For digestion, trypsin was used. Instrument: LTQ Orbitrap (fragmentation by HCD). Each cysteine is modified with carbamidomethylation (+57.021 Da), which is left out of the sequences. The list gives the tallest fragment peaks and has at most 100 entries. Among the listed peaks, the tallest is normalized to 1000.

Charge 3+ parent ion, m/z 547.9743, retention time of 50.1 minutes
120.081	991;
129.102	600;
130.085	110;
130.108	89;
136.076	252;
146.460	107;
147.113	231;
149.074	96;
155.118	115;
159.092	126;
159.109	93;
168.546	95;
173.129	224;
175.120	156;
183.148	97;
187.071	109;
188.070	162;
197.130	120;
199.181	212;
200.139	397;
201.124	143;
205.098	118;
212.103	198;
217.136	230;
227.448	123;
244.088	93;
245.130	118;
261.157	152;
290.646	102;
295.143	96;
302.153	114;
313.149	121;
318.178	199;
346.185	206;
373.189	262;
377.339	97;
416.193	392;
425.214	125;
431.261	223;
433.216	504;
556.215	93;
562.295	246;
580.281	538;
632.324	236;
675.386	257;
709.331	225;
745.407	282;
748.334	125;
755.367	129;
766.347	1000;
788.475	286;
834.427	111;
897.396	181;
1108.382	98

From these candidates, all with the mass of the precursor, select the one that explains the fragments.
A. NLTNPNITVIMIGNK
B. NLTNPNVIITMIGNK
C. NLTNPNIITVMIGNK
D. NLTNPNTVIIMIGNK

Candidate D: NLTNPNTVIIMIGNK.

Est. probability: 0.99
Matched peaks:
m/z 147.113: y1
m/z 261.157: y2
m/z 318.178: y3
m/z 431.261: y4
m/z 562.295: y5
m/z 675.386: y6
m/z 788.475: y7
m/z 755.367: b7
m/z 129.102: y1-H2O
m/z 130.085: y1-NH3
m/z 425.214: b4-H2O
m/z 200.139: a2